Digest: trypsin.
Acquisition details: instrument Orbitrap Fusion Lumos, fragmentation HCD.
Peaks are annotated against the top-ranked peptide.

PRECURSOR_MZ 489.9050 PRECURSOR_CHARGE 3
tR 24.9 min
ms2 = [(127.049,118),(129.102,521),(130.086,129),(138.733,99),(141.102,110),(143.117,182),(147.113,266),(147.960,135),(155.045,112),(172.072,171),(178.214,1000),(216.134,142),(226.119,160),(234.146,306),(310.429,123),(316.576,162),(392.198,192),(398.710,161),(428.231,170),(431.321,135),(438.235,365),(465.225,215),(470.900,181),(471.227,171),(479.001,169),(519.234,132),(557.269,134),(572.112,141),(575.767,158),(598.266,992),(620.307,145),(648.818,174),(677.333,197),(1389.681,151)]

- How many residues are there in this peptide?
  Residues: 12.

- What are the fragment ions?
  129.102 y1-H2O | 130.086 y1-NH3 | 147.113 y1 | 155.045 b2-NH3 | 172.072 b2 | 216.134 y2-H2O | 234.146 y2 | 438.235 y4 | 470.900 y11 3+ | 557.269 b5 | 575.767 y9-H2O 2+ | 598.266 y5 | 648.818 y10 2+

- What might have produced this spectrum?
  GNKQEAK[+114.0429]C[+57.0215]GFSK
Confidence: near certain